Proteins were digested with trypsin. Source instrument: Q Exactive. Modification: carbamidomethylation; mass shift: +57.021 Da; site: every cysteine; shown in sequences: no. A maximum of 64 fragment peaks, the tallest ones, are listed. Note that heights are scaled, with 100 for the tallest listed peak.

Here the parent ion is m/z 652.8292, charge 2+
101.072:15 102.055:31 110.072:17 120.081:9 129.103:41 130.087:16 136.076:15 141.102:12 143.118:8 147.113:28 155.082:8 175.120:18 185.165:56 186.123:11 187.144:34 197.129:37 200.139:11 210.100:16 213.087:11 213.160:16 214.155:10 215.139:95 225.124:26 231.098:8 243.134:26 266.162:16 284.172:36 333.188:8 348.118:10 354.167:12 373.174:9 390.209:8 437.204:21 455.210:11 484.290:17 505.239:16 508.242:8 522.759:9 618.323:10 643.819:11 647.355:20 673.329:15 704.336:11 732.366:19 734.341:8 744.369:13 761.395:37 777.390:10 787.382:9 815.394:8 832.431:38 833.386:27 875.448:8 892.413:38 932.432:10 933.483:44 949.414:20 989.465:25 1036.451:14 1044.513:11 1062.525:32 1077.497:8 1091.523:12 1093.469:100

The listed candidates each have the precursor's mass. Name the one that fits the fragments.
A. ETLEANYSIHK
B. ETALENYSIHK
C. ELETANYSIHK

C, ELETANYSIHK. b and y ions matched: 7 for A, 6 for B and 9 for C.

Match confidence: confident, 99%
Fragment annotation: 147.113 is y1 | 284.172 is y2 | 484.290 is y4 | 647.355 is y5 | 761.395 is y6 | 832.431 is y7 | 933.483 is y8 | 1062.525 is y9 | 243.134 is b2 | 129.103 is y1-H2O | 130.087 is y1-NH3 | 266.162 is y2-H2O | 744.369 is y6-NH3 | 1044.513 is y9-H2O | 522.759 is y9-H2O 2+ | 225.124 is b2-H2O | 354.167 is b3-H2O | 455.210 is b4-H2O | 102.055 is a1 | 215.139 is a2 | 643.819 is prec-H2O 2+ | 213.087 is internal-ET-H2O | 231.098 is internal-ET | 110.072 is imm H | 136.076 is imm Y